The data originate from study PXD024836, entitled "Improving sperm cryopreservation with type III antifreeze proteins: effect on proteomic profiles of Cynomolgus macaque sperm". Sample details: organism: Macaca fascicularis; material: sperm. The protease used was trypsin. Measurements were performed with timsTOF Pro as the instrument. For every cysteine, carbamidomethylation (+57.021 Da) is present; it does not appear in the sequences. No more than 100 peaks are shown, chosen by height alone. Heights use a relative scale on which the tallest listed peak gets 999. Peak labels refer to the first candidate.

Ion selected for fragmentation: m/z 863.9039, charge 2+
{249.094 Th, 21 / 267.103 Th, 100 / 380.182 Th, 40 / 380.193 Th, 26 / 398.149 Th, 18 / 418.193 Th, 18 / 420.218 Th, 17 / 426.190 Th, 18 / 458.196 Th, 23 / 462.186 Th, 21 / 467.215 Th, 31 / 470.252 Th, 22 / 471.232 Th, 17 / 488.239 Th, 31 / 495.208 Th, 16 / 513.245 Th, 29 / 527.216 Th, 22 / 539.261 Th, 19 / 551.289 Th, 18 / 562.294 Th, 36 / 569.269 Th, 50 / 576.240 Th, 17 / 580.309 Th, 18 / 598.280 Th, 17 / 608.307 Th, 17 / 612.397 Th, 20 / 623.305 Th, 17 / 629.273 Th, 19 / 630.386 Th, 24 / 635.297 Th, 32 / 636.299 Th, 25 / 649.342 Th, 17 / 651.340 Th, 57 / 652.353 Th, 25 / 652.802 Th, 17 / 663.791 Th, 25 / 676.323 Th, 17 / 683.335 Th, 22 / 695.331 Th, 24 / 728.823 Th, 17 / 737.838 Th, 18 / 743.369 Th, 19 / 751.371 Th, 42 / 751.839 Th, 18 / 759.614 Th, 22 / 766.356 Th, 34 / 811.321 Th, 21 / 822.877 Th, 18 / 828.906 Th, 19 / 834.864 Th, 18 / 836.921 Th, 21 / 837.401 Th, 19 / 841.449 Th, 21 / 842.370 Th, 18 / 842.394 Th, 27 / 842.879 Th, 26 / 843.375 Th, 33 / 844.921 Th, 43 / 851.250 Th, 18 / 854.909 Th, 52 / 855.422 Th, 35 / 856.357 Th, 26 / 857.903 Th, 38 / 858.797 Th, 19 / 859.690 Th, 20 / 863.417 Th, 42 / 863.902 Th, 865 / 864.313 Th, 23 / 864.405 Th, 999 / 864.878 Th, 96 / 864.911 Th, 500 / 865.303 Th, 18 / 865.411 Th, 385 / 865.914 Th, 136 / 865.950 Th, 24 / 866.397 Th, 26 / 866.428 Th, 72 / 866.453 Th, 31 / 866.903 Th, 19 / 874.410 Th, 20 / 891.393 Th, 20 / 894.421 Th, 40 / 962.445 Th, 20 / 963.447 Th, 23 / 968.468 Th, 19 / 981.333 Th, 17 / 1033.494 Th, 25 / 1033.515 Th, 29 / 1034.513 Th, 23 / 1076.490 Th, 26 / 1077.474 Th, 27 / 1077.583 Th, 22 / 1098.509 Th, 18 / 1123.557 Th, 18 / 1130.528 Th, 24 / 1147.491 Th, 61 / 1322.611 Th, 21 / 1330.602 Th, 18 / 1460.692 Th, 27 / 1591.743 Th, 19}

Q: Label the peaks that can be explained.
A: y4 at 569.27, y10 at 1147.49, y13 +ISL at 1460.69, b2 +HE at 267.10, b3 +I at 380.19, b4 +S at 467.22, b5 +L at 580.31, b6 +A at 651.34, b7 +D at 766.36, b8 +A at 837.40, b9 +G at 894.42, b2-H2O at 249.09, b5-H2O at 562.29, a9 at 866.43, precursor^2+ at 863.90, precursor^2+ isotope at 864.41, precursor^2+ 2nd isotope at 864.91, precursor^2+ 3rd isotope at 865.41

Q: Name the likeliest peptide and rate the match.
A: HEISLADAGTYYCVK (99%)

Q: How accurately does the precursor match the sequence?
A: Error in ppm: -5.8 (calculated m/z 863.9089).

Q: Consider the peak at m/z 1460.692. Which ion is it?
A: You are looking at y13 at m/z 1460.692, which corresponds to the last 13 residues (ISLADAGTYYCVK), charge 1+.

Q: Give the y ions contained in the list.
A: y4, y10 and y13.

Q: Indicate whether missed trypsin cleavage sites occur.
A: No, none.